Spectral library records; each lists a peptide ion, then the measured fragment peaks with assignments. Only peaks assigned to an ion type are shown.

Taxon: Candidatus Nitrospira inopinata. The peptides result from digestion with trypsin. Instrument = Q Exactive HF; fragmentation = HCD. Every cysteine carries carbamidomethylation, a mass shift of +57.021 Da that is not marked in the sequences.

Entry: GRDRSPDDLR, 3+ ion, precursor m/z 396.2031
86.097, 16 [immonium L/I]; 112.088, 10 [immonium R-NH3]; 157.108, 3 [y1-H2O+]; 158.093, 4 [y1-NH3+]; 175.119, 33 [y1+]; 185.092, 3 [int(SP)]; 197.104, 7 [b2-NH3+]; 213.088, 4 [int(PD)]; 214.131, 4 [b2+]; 243.134, 11 [b4++]
271.177, 5 [y2-NH3+]; 286.649, 7 [b5++]; 288.203, 100 [y2+]; 308.160, 9 [y5++]; 328.114, 5 [int(PDD)]; 329.158, 7 [b3+]; 390.201, 3 [precursor-H2O+++]; 392.689, 35 [b7++]; 403.230, 15 [y3+]; 429.726, 4 [y7++]
441.196, 2 [b8-H2O++]; 441.687, 2 [b8-NH3++]; 450.203, 96 [b8++]; 468.230, 10 [b4-NH3+]; 487.240, 5 [y8++]; 518.256, 8 [y4+]; 555.264, 14 [b5-NH3+]; 615.311, 12 [y5+]; 702.339, 4 [y6+]; 767.342, 3 [b7-NH3+]
ID confidence: 99%

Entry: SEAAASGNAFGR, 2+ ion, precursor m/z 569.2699
84.045, 2 [immonium E-H2O]; 87.056, 2 [immonium N]; 102.055, 2 [immonium E]; 112.087, 3 [immonium R-NH3]; 115.087, 11 [int(AA-CO)]; 120.081, 2 [immonium F]; 131.082, 2 [int(AS-CO)]; 143.082, 20 [int(AA)]; 158.093, 3 [y1-NH3+]; 159.077, 4 [int(AS)]
175.119, 15 [y1+]; 189.087, 48 [a2+]; 199.071, 2 [b2-H2O+]; 201.088, 2 [int(EA)]; 212.103, 2 [int(AAS-H2O)]; 214.119, 6 [int(AAA)]; 217.082, 100 [b2+]; 230.114, 3 [int(AAS)]; 232.141, 7 [y2+]; 270.109, 10 [b3-H2O+]
288.120, 69 [b3+]; 301.151, 2 [int(AAAS)]; 330.144, 2 [int(ASGN)]; 331.162, 4 [a4+]; 341.146, 8 [b4-H2O+]; 359.157, 15 [b4+]; 362.183, 4 [y3-NH3+]; 379.209, 8 [y3+]; 381.191, 2 [y8-H2O++]; 412.183, 4 [b5-H2O+]
416.707, 3 [y9-H2O++]; 430.194, 3 [b5+]; 450.247, 7 [y4+]; 547.259, 4 [y5-NH3+]; 564.289, 7 [y5+]; 604.282, 1 [y6-NH3+]; 621.312, 36 [y6+]; 690.332, 2 [y7-H2O+]; 691.318, 3 [y7-NH3+]; 708.344, 78 [y7+]
761.371, 4 [y8-H2O+]; 762.359, 3 [y8-NH3+]; 779.381, 76 [y8+]; 832.410, 2 [y9-H2O+]; 833.394, 1 [y9-NH3+]; 850.418, 46 [y9+]; 903.443, 2 [y10-H2O+]; 921.456, 43 [y10+]
ID confidence: 99%

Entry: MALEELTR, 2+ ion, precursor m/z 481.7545
74.061, 7 [immonium T]; 84.045, 5 [immonium E-H2O]; 86.097, 74 [immonium L/I]; 102.056, 14 [immonium E]; 104.054, 100 [immonium M]; 112.087, 7 [immonium R-NH3]; 157.134, 11 [int(AL-CO)]; 158.093, 9 [y1-NH3+]; 175.090, 94 [a2+]; 175.119, 51 [y1+]
185.129, 7 [int(AL)]; 203.085, 75 [b2+]; 215.140, 17 [int(LT)]; 243.134, 15 [int(LE)]; 259.093, 3 [int(EE)]; 259.141, 6 [y2-NH3+]; 276.167, 8 [y2+]; 316.170, 11 [b3+]; 372.177, 6 [int(LEE)]; 372.224, 3 [y3-NH3+]
380.714, 2 [y6++]; 389.251, 21 [y3+]; 472.749, 2 [precursor-H2O++]; 473.242, 11 [precursor-NH3++]; 500.283, 7 [y4-H2O+]; 518.295, 49 [y4+]; 629.324, 9 [y5-H2O+]; 647.337, 71 [y5+]; 760.422, 74 [y6+]; 788.384, 3 [b7+]
831.459, 44 [y7+]
ID confidence: 99%

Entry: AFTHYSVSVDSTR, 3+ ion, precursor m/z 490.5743
110.072, 23 [immonium H]; 112.088, 3 [immonium R-NH3]; 120.081, 32 [immonium F]; 136.076, 37 [immonium Y]; 158.093, 8 [y1-NH3+]; 159.113, 31 [int(SV-CO)]; 175.119, 35 [y1+]; 187.108, 12 [int(SV)]; 191.118, 19 [a2+]; 211.119, 4 [int(TH-CO)]
219.113, 5 [b2+]; 239.114, 17 [int(TH)]; 259.141, 6 [y2-NH3+]; 273.135, 3 [int(HY-CO)]; 276.168, 6 [y2+]; 301.130, 7 [int(HY)]; 346.173, 3 [y3-NH3+]; 363.199, 54 [y3+]; 386.183, 3 [int(FTH)]; 402.178, 7 [int(THY)]
429.226, 4 [a4+]; 439.209, 3 [b4-H2O+]; 457.220, 11 [b4+]; 460.216, 5 [y4-H2O+]; 461.198, 4 [y4-NH3+]; 478.227, 100 [y4+]; 577.295, 32 [y5+]; 592.289, 9 [a5+]; 620.285, 13 [b5+]; 646.316, 4 [y6-H2O+]
664.327, 43 [y6+]; 679.320, 3 [a6+]; 689.305, 17 [b6-H2O+]; 707.315, 18 [b6+]; 763.397, 4 [y7+]; 788.374, 9 [b7-H2O+]; 806.382, 5 [b7+]; 850.429, 8 [y8+]; 875.406, 12 [b8-H2O+]; 893.419, 4 [b8+]
1013.492, 9 [y9+]
ID confidence: 99%

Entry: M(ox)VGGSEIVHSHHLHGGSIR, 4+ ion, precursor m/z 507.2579
175.120, 41 [y1+]; 219.117, 100 [a2+]; 247.112, 13 [b2+]; 313.673, 62 [y6++]; 331.126, 14 [int(GGSE)]; 362.159, 11 [int(HSH)]; 413.216, 19 [y11+++]; 432.258, 10 [y4+]; 438.746, 21 [y8++]; 446.241, 10 [y12+++]
483.935, 9 [y13+++]; 489.280, 86 [y5+]; 491.259, 14 [precursor-CH4SO++++]; 550.791, 47 [y10++]; 593.973, 37 [y17+++]; 610.315, 21 [y11-H2O++]; 619.320, 65 [y11++]; 626.340, 83 [y6+]; 668.855, 46 [y12++]; 725.396, 25 [y13++]
739.423, 32 [y7+]; 876.484, 33 [y8+]; 890.456, 9 [y17++]; 1100.572, 9 [y10+]
ID confidence: 99%